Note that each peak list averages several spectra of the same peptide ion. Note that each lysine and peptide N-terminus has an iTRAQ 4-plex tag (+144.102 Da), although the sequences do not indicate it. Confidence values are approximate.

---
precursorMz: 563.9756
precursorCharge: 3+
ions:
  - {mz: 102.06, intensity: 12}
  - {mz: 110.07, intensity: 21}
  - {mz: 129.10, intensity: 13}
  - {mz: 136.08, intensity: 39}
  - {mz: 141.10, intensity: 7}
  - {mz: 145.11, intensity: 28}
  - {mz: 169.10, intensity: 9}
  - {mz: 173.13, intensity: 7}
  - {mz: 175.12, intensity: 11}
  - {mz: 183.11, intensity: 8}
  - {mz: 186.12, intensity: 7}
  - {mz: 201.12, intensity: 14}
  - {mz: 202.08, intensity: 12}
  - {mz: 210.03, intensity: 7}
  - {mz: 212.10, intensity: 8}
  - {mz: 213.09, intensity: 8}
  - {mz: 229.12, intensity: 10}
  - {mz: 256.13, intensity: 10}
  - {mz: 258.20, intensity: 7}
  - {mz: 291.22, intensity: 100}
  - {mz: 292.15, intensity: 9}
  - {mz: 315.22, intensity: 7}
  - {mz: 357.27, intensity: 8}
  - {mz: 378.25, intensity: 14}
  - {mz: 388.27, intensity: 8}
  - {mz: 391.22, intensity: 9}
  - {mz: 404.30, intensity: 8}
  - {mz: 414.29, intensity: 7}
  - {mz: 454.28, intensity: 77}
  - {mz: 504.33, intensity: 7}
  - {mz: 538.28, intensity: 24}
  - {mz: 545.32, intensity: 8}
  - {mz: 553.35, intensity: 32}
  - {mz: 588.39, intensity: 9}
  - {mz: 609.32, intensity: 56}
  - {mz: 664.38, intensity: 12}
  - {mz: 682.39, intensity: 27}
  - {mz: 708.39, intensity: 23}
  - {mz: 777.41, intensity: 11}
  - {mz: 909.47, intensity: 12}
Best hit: M[Oxidation]VFAVSNVEVYK
Estimated confidence: 0.99
Chemical formula: C72[13C]6H124N16[15N]2O21S
Matched intensity: 73%
Backbone bonds with an ion: 10 of 11
Order not shown by the fragments: S6-N7
Assigned peaks: {"imm E": 102.06, "imm Y": 136.08, "tag ion": 145.11, "internal VE-CO": 201.12, "internal SN": 202.08, "internal VE": 229.12, "y1": 291.22, "b1": 292.15, "b2": 391.22, "y2": 454.28, "b3": 538.28, "b4-CH4SO": 545.32, "y3": 553.35, "b4": 609.32, "y4-H2O": 664.38, "y4": 682.39, "b5": 708.39, "b6-H2O": 777.41, "b7": 909.47}

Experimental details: Sample from Plasmodium falciparum. Fragmentation: HCD.